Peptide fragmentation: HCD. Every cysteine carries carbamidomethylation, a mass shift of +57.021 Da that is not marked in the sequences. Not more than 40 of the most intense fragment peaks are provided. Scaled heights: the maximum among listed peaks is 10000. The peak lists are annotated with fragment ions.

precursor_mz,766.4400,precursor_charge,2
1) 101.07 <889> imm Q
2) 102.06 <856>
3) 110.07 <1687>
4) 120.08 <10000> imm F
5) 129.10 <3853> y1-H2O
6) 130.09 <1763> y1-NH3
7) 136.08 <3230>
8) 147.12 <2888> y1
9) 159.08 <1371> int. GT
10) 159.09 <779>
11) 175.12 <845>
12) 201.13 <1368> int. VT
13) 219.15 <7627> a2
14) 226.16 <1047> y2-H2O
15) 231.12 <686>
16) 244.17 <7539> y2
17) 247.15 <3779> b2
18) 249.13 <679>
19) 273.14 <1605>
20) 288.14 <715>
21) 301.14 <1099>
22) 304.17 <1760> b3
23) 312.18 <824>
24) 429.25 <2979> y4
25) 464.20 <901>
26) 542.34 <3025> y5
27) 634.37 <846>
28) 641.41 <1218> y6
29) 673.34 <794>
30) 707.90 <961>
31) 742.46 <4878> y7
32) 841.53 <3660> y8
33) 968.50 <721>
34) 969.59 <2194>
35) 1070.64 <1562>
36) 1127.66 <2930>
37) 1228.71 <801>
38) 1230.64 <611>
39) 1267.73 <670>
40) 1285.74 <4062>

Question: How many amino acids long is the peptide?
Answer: 15 amino acid residues.

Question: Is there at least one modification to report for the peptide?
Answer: Modifications to report: none.

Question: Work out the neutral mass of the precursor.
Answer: 1530.865 Da, found by subtracting 1.00728 from the m/z and multiplying the difference by 2.

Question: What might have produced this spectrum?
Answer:
1. VFGTGTKVTVLGQPK [99%]

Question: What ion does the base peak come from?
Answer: Ion: imm F. m/z: 120.08. Corresponds to the immonium ion of phenylalanine.

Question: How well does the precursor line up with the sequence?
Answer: Compared with the calculated m/z (766.4458), the error amounts to -7.5 ppm.

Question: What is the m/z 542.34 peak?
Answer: Peak m/z 542.34 -> y5: the last 5 residues (LGQPK), charge 1+.

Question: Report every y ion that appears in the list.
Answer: y1, y2, y4, y5, y6, y7 and y8.